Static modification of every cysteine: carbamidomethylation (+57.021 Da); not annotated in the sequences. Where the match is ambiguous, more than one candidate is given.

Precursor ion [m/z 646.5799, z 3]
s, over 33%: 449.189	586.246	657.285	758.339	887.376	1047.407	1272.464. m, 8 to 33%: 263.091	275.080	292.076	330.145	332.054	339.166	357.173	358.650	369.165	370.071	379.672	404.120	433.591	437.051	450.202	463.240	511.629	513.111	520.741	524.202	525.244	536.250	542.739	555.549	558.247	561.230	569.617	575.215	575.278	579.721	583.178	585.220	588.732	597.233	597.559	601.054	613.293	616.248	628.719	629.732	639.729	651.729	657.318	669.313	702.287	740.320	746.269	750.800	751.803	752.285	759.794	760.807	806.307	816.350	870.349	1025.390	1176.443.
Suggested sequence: MCQDLNECETAHNCR (prob. 50%); alternatively MCQDINECETAHNCR (prob. 50%)
I/L variants: identical fragment masses.
Peaks accounted for under the best match:
275.080	internal NC
292.076	b_2
357.173	internal QDL
379.672	y_6 2+
404.120	internal CQD
449.189	y_3
524.202	y_8 2+
579.721	y_9-H2O 2+
586.246	y_4
588.732	y_9 2+
657.285	y_5
702.287	y_11 2+
740.320	y_6-H2O
750.800	y_12-H2O 2+
758.339	y_6
759.794	y_12 2+
870.349	y_7-NH3
887.376	y_7
1047.407	y_8
1176.443	y_9
1272.464	y_10-H2O

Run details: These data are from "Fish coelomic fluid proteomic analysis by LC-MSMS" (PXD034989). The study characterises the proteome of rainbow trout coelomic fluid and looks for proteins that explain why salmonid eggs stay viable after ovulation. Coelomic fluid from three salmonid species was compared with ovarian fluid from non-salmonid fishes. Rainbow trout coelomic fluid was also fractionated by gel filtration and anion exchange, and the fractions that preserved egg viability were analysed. Cleaved with trypsin. Instrument = timsTOF Pro.